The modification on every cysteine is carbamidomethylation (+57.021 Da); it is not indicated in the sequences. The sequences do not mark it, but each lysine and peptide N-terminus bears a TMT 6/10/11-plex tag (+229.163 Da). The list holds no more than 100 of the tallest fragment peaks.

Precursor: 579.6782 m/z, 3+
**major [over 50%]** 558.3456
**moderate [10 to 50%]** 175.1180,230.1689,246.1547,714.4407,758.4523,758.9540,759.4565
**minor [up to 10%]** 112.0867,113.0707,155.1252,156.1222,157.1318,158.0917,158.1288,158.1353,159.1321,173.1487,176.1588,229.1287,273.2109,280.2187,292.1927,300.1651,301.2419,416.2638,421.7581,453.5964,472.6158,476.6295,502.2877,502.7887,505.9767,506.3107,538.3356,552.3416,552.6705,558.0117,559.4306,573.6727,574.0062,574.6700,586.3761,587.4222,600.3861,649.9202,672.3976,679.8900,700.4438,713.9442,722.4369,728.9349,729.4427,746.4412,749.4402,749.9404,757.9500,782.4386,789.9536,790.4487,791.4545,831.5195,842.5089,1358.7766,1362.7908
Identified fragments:
| m/z | ion |
|---|---|
| 558.3456 | prec-CH4SO 3+ |
| 246.1547 | y2 |
| 230.1689 | tag ion |
| 175.1180 | y1 |
| 416.2638 | y5 2+ |
| 842.5089 | b4-CH4SO |
| 574.0062 | prec-NH3 3+ |
| 831.5195 | y5 |
| 746.4412 | b7 2+ |
| 559.4306 | a1 |
| 158.0917 | y1-NH3 |
| 587.4222 | b1 |
| 112.0867 | imm(R-NH3) |
| 573.6727 | prec-H2O 3+ |
| 502.7887 | y7 2+ isotope |
| 502.2877 | y7 2+ |
| 229.1287 | y2-NH3 |
Candidates, best first:
- KM[Oxidation]GDKVEAR - near certain, 99%
Molecular formula: C66[13C]12H136N17[15N]3O21S; Calculated monoisotopic mass: 1736.0223 Da; Precursor mass error: -5.5 ppm; Intensity explained: 53%; Backbone bonds with an ion: 5 of 8; Precursor neutral mass: 1736.013 Da

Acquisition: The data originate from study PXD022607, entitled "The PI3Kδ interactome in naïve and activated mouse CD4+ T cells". Organism of origin: Mus musculus. Recorded for this sample: material: CD4+ T cell blasts; extract: streptavidin affinity purification; mixed: p110δ-AviTag vs control pull-down, unstimulated vs TCR-stimulated. The enzyme used for digestion was trypsin. Spectra were acquired by HCD fragmentation; the instrument was Q Exactive Plus.